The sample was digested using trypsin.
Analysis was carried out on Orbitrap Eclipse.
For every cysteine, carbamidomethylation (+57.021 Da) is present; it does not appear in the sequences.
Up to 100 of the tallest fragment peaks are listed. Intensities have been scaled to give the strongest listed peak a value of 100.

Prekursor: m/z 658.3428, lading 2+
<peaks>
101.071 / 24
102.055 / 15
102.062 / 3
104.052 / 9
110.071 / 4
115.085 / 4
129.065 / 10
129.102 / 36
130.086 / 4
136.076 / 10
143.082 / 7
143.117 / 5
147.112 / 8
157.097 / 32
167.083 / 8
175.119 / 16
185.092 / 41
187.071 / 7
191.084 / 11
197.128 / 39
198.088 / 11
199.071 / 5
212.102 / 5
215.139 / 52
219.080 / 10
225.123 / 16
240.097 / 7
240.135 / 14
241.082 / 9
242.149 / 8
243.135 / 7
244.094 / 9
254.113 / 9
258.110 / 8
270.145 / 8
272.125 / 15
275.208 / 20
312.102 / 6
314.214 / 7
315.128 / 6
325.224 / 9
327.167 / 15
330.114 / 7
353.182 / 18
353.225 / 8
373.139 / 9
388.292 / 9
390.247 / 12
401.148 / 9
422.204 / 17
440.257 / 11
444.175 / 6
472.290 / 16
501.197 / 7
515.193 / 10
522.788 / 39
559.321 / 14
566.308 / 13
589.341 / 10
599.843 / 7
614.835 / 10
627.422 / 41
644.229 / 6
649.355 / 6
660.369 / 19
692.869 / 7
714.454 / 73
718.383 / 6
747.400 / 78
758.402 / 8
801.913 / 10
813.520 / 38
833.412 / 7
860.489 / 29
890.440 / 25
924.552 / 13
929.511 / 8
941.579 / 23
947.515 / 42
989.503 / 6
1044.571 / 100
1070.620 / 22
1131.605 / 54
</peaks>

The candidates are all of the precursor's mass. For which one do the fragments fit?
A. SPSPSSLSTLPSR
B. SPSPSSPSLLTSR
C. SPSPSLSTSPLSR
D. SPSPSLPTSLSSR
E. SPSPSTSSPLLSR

Candidate C. Matches among the b and y ions: 12 for A, 10 for B, 14 for C, 11 for D and 10 for E.

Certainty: very likely, 90%
Fragment ions: 157.097 [a2], 167.083 [b2-H2O], 175.119 [y1], 185.092 [b2], 254.113 [b3-H2O], 272.125 [b3], 472.290 [y4], 522.788 [y10++], 559.321 [y5], 566.308 [y11++], 614.835 [y12++], 660.369 [y6], 747.400 [y7], 860.489 [y8], 929.511 [y9-H2O], 947.515 [y9], 1044.571 [y10], 1131.605 [y11]
Probably co-isolated: NPGIM[Oxidation]VGMEEKDCYVGDEAQSKR, charge 4, m/z 658.05; its peaks: 212.102 [b2], 390.247 [y3], 589.341 [y5], 718.383 [y6], 833.412 [y7], 890.440 [y8], 989.503 [y9]